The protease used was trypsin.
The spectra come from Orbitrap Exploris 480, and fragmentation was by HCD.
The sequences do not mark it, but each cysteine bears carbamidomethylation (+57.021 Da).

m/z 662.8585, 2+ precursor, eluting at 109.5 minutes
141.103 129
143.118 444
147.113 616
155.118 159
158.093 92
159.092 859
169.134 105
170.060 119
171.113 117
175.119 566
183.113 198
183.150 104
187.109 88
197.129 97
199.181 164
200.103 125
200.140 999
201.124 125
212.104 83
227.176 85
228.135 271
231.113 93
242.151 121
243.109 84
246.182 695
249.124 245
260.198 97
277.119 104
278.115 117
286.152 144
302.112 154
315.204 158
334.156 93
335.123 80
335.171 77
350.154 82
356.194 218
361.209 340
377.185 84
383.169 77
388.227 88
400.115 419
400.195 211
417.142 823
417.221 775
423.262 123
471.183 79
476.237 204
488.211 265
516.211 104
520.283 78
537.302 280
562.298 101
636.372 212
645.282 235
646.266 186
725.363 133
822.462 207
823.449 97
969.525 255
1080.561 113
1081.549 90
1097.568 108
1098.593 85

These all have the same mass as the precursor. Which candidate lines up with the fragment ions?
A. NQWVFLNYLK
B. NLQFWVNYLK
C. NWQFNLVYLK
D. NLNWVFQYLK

Selected: B, NLQFWVNYLK. How many b and y ions match? 5 for A, 10 for B, 3 for C and 5 for D.

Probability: 0.99
Fragment assignments: y1 = 147.113, Imm-W = 159.092, a2 = 200.140, b2 = 228.135, y2 = 260.198, b3 = 356.194, internal VNY = 377.185, y3 = 423.262, y4-NH3 = 520.283, y4 = 537.302, y5 = 636.372, y6 = 822.462, y7 = 969.525, y8-NH3 = 1080.561, y8 = 1097.568